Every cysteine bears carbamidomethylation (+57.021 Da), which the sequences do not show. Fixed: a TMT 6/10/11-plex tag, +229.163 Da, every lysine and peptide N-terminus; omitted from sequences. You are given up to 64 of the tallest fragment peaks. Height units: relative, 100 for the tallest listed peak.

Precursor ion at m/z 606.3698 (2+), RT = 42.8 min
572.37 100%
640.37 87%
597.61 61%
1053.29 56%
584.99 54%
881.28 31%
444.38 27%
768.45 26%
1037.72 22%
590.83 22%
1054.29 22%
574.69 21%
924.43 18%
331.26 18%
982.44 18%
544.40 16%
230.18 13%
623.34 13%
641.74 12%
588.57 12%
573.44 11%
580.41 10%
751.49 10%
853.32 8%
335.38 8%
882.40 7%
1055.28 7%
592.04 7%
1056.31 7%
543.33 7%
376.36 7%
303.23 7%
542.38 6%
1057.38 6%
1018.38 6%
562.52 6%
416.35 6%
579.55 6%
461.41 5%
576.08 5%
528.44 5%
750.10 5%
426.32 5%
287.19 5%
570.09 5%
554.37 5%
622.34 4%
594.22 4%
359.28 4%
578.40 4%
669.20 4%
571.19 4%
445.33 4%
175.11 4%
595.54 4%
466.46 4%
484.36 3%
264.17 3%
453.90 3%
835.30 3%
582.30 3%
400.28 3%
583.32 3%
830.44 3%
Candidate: TLQPPSALR, probability 99%
Matched intensity: 57% | Cleavages seen: 7 of 8 | Protein match: Neurosecretory protein VGF (VGF, O15240) | Residues: 554-562 | Taxon: Homo sapiens | Residues the ladder does not order: P5-S6
Peak assignments:
175.11 → y1
303.23 → a1
331.26 → b1
359.28 → y3
416.35 → a2
426.32 → b2-H2O
444.38 → b2
445.33 → b2 isotope
543.33 → y5
544.40 → a3
554.37 → b3-H2O
572.37 → b3
573.44 → b3 isotope
597.61 → prec-H2O++
622.34 → y6-H2O
623.34 → y6-NH3
640.37 → y6
751.49 → y7-NH3
768.45 → y7
853.32 → b6
881.28 → y8
882.40 → y8 isotope
924.43 → b7
1037.72 → b8

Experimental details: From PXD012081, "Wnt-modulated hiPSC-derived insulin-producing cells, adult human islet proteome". Taxon: Homo sapiens. The sample: run type: fraction series; material: hiPSC-derived pancreatic endocrine cells and adult pancreatic islets (mixed in TMT pool); extract: basic pH reversed-phase peptide fraction. Digestion of the proteins employed trypsin. Spectra from Orbitrap Fusion, fragmentation method CID. Fragments were measured at unit resolution, so match them within 0.5 m/z.